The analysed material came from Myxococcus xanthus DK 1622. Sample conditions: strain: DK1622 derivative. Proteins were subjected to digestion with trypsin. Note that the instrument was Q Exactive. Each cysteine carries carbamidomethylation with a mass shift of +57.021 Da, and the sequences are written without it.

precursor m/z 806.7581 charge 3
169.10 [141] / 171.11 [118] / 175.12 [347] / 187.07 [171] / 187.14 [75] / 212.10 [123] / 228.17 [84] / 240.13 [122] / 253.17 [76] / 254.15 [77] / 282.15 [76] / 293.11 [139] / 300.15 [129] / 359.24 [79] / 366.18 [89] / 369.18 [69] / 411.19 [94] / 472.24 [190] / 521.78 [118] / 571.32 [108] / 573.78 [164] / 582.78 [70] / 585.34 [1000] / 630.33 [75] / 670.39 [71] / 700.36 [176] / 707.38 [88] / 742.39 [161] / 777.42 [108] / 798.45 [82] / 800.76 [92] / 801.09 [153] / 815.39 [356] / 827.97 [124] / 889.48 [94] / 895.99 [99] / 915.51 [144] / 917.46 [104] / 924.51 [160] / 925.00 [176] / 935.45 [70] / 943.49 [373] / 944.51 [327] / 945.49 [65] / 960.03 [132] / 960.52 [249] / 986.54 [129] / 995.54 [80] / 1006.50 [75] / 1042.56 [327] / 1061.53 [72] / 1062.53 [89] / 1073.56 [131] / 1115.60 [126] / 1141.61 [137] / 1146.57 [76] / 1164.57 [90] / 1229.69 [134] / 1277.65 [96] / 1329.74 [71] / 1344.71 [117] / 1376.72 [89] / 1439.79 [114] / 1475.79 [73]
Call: EGLEAAGHGIAGTLVVKDDPEAIR (confident, 99%)
PTMs: none
Chemical formula: C104H172N30O36
Calculated mass: 2417.2551 Da
Precursor error: -1.1 ppm
Matched intensity: 64%
Backbone bonds with an ion: 17 of 23
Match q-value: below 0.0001
Protein match: Molybdenum cofactor biosynthesis protein B (moaB, Q1D8P7)
Peak annotations: {"171.11": "internal-GL", "175.12": "y_1", "187.07": "b_2", "228.17": "internal-VK", "282.15": "b_3-H2O", "300.15": "b_3", "359.24": "y_3", "411.19": "b_4-H2O", "472.24": "y_8++", "521.78": "y_9++", "571.32": "y_10++", "573.78": "b_13-H2O++", "582.78": "b_13++", "585.34": "y_5", "630.33": "b_14-H2O++", "700.36": "y_6", "800.76": "prec-H2O+++", "801.09": "prec-NH3+++", "815.39": "y_7", "895.99": "y_17++", "915.51": "y_18-H2O++", "917.46": "b_19++", "924.51": "y_18++", "935.45": "b_10", "943.49": "y_8", "960.03": "y_19++", "986.54": "y_20-H2O++", "995.54": "y_20++", "1006.50": "b_11", "1042.56": "y_9", "1141.61": "y_10", "1146.57": "b_13-H2O", "1164.57": "b_13", "1277.65": "b_14", "1376.72": "b_15", "1475.79": "b_16"}